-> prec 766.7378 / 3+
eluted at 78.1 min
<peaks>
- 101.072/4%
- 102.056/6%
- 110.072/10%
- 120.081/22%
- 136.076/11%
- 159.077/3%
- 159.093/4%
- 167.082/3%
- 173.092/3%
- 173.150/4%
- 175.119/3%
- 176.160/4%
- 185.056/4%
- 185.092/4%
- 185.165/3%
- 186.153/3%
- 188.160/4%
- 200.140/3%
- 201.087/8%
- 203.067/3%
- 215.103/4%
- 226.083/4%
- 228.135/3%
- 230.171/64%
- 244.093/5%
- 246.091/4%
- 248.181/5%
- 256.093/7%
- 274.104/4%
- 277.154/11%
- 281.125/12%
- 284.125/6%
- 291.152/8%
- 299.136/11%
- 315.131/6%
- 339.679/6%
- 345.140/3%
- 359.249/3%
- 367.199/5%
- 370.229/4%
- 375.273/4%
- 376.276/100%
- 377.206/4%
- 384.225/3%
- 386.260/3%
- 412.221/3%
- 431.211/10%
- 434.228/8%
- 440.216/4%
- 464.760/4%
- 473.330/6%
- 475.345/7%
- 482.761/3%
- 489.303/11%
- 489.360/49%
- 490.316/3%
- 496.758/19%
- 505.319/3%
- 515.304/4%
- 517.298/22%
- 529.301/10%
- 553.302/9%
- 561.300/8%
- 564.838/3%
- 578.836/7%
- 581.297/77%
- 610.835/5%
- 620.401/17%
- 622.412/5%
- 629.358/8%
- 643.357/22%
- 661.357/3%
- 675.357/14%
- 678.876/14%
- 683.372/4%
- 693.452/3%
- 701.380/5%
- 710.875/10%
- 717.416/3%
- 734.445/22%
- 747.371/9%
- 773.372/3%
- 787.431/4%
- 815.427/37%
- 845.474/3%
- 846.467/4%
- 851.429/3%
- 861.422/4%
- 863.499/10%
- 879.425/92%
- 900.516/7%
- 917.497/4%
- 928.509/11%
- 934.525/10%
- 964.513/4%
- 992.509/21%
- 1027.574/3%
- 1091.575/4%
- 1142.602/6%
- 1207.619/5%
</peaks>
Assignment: [+229.1629]-M[+15.9949]GFPSNIVDSAAENMIK[+229.1629]
P(correct): 0.99
Other contenders: nothing close
Elemental formula: C94[13C]8H166N22[15N]2O31S2 | Monoisotopic mass: 2297.1801 Da | Explained intensity: 70% | Bonds covered: 11 of 16 | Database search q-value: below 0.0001
Peak labels: y(1)+ (376.276), b(6)+ (879.425), b(3)+ (581.297), cleaved tag (230.171), y(2)+ (489.360), b(6)-CH4SO+ (815.427), immonium F (120.081), b(3)-CH4SO+ (517.298), y(4)+ (734.445), b(7)+ (992.509), y(3)+ (620.401), internal-PSN-H2O (281.125), b(7)-CH4SO+ (928.509), internal-PSN (299.136), y(6)+ (934.525), b(5)-H2O+ (747.371), a(3)+ (553.302), b(2)+ (434.228), internal-AE (201.087), internal-DSA-H2O (256.093), internal-AEN (315.131), immonium E (102.056), b(9)-CH4SO+ (1142.602), y(11)-H2O++ (701.380), internal-EN (244.093), y(9)+ (1207.619), b(2)-CH4SO+ (370.229), internal-EN-H2O (226.083), internal-PS (185.092), y(5)-NH3+ (846.467), internal-DSA (274.104), internal-DS-H2O (185.056), b(1)+ (377.206), b(6)-H2O+ (861.422), internal-VD (215.103), b(8)+ (1091.575), a(7)+ (964.513), internal-NM (246.091), y(6)-NH3+ (917.497), internal-PS-H2O (167.082), internal-PSNI (412.221), y(4)-NH3+ (717.416), internal-NI (228.135), internal-NI-CO (200.140), internal-DS (203.067), b(8)-CH4SO+ (1027.574), internal-SA (159.077), y(1)-NH3+ (359.249), internal-AE-CO (173.092), y(5)-H2O+ (845.474), a(6)+ (851.429), internal-DSAA (345.140)

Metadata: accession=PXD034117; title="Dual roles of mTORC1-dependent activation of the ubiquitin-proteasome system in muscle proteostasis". The material is from Mus musculus. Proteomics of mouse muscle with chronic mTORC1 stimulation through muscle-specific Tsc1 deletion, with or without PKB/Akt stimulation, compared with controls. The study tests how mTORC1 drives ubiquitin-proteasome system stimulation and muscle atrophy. Recorded for this sample: material: skeletal muscle. The enzyme used for digestion was trypsin. Instrument: Q Exactive HF.